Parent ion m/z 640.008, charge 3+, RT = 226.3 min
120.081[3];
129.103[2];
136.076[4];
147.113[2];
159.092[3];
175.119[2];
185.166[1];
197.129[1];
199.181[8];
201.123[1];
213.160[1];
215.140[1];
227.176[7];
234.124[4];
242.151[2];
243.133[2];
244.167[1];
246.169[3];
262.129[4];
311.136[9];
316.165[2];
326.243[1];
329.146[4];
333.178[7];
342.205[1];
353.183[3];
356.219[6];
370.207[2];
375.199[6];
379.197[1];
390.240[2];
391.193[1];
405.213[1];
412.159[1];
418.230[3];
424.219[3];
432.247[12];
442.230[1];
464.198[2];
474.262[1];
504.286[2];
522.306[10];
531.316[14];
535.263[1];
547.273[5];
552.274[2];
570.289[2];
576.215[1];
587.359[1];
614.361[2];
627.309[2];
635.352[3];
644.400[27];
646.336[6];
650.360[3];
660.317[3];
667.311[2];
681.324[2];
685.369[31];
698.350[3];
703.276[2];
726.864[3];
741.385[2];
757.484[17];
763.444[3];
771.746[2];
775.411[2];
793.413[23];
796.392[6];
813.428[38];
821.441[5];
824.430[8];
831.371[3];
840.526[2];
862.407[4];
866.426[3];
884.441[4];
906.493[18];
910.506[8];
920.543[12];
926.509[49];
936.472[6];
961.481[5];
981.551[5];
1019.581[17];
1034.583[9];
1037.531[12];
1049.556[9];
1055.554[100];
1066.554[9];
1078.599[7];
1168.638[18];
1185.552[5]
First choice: EAQLQQWNYLLVVGEK
Conf.: 0.99
Modified residues: none
Molecular formula: C88H136N22O26
Monoisotopic mass: 1916.9996 Da
Order not fixed by the main ion series: E1-Q3, G14-E15
Annotation: {"129.10": "y1-H2O", "136.08": "Y immonium", "147.11": "y1", "159.09": "W immonium", "311.14": "b3-H2O", "326.24": "int. LLV", "329.15": "b3", "333.18": "y3", "370.21": "int. QLQ", "390.24": "int. YLL", "424.22": "b4-H2O", "432.25": "y4", "442.23": "b4", "464.20": "int. WNY", "504.29": "int. NYLL", "531.32": "y5", "552.27": "b5-H2O", "570.29": "b5", "644.40": "y6", "681.32": "b6-NH3", "698.35": "b6", "757.48": "y7", "866.43": "b7-H2O", "920.54": "y8", "1034.58": "y9"}

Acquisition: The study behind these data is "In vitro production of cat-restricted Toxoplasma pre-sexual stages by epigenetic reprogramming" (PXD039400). The study's record names Homo sapiens and Toxoplasma gondii RH. Experimental condition: strain: RH AP2XII-1 mAID / AP2XI-2 mAID; material: infected human foreskin fibroblast cells; genotype: AP2XII-1 and AP2XI-2 conditional double knockdown (auxin-inducible degron); treatment: indole-3-acetic acid (AP2 depletion); time: 48 h; medium: DMEM with 10% fetal bovine serum. Digested with trypsin. Mass spectrometer used: Q Exactive HF.